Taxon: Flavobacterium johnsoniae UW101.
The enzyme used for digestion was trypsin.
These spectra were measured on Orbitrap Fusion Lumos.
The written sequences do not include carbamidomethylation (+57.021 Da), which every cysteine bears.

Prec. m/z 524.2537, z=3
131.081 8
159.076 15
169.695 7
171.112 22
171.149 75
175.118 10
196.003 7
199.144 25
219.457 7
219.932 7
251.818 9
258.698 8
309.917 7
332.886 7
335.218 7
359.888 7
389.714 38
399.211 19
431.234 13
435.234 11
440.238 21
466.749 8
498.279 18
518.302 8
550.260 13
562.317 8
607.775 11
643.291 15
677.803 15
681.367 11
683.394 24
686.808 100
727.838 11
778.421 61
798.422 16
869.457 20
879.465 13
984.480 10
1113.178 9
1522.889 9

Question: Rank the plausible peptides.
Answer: VVSADDDADGKVHSR
Chance of being right: 0.99
Close rivals: nothing close

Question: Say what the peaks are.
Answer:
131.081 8 internal SA-CO
159.076 15 internal SA
169.695 7 ?
171.112 22 ?
171.149 75 a2
175.118 10 y1
196.003 7 ?
199.144 25 b2
219.457 7 ?
219.932 7 ?
251.818 9 ?
258.698 8 ?
309.917 7 ?
332.886 7 ?
335.218 7 ?
359.888 7 ?
389.714 38 ?
399.211 19 y3
431.234 13 ?
435.234 11 y8^2
440.238 21 ?
466.749 8 ?
498.279 18 y4
518.302 8 ?
550.260 13 y10^2
562.317 8 ?
607.775 11 y11^2
643.291 15 y12^2
677.803 15 y13-H2O^2
681.367 11 ?
683.394 24 y6
686.808 100 y13^2
727.838 11 ?
778.421 61 ?
798.422 16 y7
869.457 20 y8
879.465 13 ?
984.480 10 y9
1113.178 9 ?
1522.889 9 ?